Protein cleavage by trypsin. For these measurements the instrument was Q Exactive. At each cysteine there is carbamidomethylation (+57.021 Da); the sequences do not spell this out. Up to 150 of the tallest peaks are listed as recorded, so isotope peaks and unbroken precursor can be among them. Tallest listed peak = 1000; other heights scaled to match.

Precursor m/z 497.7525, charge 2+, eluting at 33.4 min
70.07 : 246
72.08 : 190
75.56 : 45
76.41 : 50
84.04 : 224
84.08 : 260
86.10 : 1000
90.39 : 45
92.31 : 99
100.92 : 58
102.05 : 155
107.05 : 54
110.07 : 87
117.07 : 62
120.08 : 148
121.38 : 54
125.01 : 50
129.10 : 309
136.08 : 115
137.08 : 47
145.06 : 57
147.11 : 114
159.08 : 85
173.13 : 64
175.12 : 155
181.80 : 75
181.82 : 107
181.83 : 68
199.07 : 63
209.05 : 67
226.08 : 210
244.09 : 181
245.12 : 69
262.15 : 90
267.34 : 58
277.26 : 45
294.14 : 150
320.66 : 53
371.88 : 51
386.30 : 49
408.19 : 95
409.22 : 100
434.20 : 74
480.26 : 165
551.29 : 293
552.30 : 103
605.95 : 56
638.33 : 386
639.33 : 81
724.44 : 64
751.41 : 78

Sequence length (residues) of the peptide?
It contains 9 residues.

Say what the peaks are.
84.04,immonium E-18
86.10,immonium L/I
102.05,a1
120.08,immonium F
159.08,internal SA
175.12,y1
226.08,b2-18
244.09,b2
245.12,y2-17
262.15,y2
409.22,y3
480.26,y4
551.29,y5
552.30,y5 isotope
638.33,y6
639.33,y6 isotope
751.41,y7

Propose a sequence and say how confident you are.
ENLSAAFSR, 99%

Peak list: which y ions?
y1, y2, y3, y4, y5, y6 and y7.

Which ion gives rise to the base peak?
At m/z 86.10 the ion is immonium L/I, which denotes the immonium ion of leucine or isoleucine.

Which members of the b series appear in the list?
b2.